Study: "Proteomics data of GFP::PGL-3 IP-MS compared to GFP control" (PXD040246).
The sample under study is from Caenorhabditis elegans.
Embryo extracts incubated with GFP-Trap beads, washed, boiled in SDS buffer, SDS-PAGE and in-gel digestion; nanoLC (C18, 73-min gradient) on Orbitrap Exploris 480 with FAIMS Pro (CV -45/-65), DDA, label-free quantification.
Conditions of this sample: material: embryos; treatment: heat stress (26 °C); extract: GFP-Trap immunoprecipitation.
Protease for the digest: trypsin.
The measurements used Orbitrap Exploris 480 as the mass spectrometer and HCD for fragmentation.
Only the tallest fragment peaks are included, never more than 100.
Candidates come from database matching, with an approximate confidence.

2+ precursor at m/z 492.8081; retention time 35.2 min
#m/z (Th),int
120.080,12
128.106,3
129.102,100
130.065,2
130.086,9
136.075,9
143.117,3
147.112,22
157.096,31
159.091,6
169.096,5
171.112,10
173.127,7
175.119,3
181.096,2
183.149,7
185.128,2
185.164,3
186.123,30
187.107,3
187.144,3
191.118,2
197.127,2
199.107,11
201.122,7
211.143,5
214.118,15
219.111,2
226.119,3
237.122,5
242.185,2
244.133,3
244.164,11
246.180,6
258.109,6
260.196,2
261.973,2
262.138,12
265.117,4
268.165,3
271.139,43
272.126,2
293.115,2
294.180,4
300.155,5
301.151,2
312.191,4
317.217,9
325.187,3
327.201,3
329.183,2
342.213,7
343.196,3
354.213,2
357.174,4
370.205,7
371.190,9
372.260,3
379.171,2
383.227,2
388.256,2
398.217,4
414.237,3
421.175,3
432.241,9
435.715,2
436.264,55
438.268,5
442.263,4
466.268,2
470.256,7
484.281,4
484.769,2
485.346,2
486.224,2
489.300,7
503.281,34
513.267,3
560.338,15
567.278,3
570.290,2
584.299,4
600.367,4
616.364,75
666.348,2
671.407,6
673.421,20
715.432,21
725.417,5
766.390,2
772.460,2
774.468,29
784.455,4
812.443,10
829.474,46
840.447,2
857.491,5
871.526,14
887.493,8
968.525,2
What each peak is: 129.10 = y1-H2O | 130.09 = y1-NH3 | 147.11 = y1 | 183.15 = a2 | 211.14 = b2 | 242.19 = y2-H2O | 260.20 = y2 | 294.18 = b3-H2O | 301.15 = internal ATQ | 312.19 = b3 | 325.19 = internal TQL-H2O | 343.20 = internal TQL | 383.23 = internal PTIA | 388.26 = y3 | 436.26 = y8²⁺ | 489.30 = y4 | 560.34 = y5 | 673.42 = y6 | 725.42 = b7 | 774.47 = y7 | 871.53 = y8
Candidate sequences:
- IPTIATQLK (99%)
Elemental formula: C45H81N11O13
Calculated mass: 983.6015 Da
Matched intensity: 34%
Backbone bonds with an ion: 8 of 8
Organism: Caenorhabditis elegans
Observed mass: 983.602 Da